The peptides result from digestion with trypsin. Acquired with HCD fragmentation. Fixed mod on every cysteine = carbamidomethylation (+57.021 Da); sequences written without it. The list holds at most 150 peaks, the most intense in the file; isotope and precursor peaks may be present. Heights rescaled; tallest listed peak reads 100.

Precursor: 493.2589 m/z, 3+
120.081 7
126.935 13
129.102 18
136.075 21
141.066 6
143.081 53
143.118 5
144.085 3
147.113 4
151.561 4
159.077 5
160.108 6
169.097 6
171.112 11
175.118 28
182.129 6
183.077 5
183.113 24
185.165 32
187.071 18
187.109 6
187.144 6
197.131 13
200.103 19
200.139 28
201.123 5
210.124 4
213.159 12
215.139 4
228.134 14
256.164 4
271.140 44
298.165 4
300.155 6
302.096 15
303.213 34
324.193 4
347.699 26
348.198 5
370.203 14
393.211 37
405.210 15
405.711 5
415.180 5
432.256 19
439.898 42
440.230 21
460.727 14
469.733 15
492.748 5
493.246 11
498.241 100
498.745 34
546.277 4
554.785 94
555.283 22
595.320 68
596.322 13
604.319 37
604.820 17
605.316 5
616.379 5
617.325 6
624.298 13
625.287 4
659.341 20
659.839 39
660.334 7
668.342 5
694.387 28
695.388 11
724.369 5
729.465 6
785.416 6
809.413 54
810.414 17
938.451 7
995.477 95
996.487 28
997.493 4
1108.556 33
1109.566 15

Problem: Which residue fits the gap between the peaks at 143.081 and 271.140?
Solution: The difference is 128.059, which corresponds to glutamine (Q), residue mass 128.059.

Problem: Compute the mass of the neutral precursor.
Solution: Result 1476.755 Da; calc: (m/z − 1.00728) × 3.

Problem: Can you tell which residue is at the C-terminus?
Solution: Arginine, written R.

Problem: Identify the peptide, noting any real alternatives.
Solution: AAQVLGEDVYEKR
Certainty: 99%

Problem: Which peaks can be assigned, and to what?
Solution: y1 (175.118), y2 (303.213), y3 (432.256), y4 (595.320), y4++ (298.165), y5 (694.387), y5++ (347.699), y6 (809.413), y6++ (405.210), y7 (938.451), y7++ (469.733), y8 (995.477), y8++ (498.241), y9 (1108.556), y9++ (554.785), y10++ (604.319), y11++ (668.342), b2 (143.081), b3 (271.140), b4 (370.203), y7-H2O++ (460.727), y9-NH3++ (546.277), y11-H2O++ (659.341), y11-NH3++ (659.839), int. LG-CO (143.118), int. GE-CO (159.077), int. LG (171.112), int. VL-CO (185.165), int. GE (187.071), int. AQ (200.103), int. QV-CO (200.139), int. VL (213.159), int. QV (228.134), int. LGE (300.155), int. GED (302.096), int. LGED (415.180), imm Y (136.075), b2 13C (144.085), y5++ 13C (348.198), y6++ 13C (405.711), y8++ 13C (498.745), y9++ 13C (555.283), y4 13C (596.322), y10++ 13C (604.820), y5 13C (695.388), y6 13C (810.414), y8 13C (996.487), y8 13C2 (997.493), y9 13C (1109.566)

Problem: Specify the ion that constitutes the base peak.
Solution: Assignment for m/z 498.241: y8++, i.e. the last 8 residues (GEDVYEKR), charge 2+.